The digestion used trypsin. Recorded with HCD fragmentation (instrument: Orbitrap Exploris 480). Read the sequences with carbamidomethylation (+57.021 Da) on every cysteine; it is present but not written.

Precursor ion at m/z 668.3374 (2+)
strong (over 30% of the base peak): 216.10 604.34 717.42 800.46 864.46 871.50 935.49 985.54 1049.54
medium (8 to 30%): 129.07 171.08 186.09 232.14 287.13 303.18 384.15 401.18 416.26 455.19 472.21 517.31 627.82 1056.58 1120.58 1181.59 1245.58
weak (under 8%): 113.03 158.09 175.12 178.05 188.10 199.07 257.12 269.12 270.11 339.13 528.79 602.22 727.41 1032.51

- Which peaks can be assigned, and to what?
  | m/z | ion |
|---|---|
| 604.34 | y6 |
| 216.10 | b2 |
| 717.42 | y7 |
| 864.46 | y8 |
| 871.50 | y9-CH4SO |
| 985.54 | y10-CH4SO |
| 800.46 | y8-CH4SO |
| 935.49 | y9 |
| 1049.54 | y10 |
| 287.13 | b3 |
| 1120.58 | y11 |
| 1056.58 | y11-CH4SO |
| 303.18 | y3 |
| 517.31 | y5 |
| 232.14 | y2 |
| 129.07 | internal-AG |
| 455.19 | b5-NH3 |
| 416.26 | y4 |
| 186.09 | internal-NA |
| 472.21 | b5 |
| 401.18 | b4 |
| 384.15 | b4-NH3 |
| 199.07 | b2-NH3 |
| 188.10 | a2 |
| 158.09 | y1-NH3 |
| 175.12 | y1 |
| 270.11 | b3-NH3 |
| 602.22 | b6-NH3 |
| 257.12 | internal-ANA |
| 269.12 | b3-H2O |
| 1032.51 | y10-NH3 |

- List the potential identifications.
  TNANAM[+15.9949]ISTLAGR
How sure: secure